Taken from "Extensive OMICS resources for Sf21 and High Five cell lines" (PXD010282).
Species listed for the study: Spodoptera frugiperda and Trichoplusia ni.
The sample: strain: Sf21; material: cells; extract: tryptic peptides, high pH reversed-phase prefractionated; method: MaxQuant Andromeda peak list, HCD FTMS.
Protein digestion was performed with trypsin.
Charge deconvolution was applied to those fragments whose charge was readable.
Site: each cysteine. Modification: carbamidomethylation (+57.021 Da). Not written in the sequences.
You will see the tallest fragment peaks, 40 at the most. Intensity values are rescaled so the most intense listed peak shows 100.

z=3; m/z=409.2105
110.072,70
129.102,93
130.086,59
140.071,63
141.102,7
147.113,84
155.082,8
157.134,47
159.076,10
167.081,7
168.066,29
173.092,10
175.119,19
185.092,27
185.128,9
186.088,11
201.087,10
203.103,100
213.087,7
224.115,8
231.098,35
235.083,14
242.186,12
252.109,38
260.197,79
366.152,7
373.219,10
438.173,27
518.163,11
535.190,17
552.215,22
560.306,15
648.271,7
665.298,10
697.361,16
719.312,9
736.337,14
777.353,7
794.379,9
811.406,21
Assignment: TEAINHNADLK
Posterior probability: 0.99
Competing matches: n/a
Modified residues: none
Formula: C51H84N16O19
Precursor error: -0.2 ppm
Matched intensity: 73%
Backbone bonds with an ion: 6 of 10
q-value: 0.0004
Measured neutral mass: 1224.610 Da
Residues the ladder does not order: T1-E2, A3-I4, N7-D9
Annotation:
mz,ion
147.113,y(1)
260.197,y(2)
560.306,y(5)
697.361,y(6)
811.406,y(7)
231.098,b(2)
129.102,y(1)-H2O
130.086,y(1)-NH3
242.186,y(2)-H2O
794.379,y(7)-NH3
213.087,b(2)-H2O
203.103,a(2)
157.134,internal-AI-CO
173.092,internal-EA-CO
185.128,internal-AI
186.088,internal-NA
201.087,internal-EA
224.115,internal-NH-CO
252.109,internal-NH
366.152,internal-NHN
438.173,internal-HNAD
110.072,imm(H)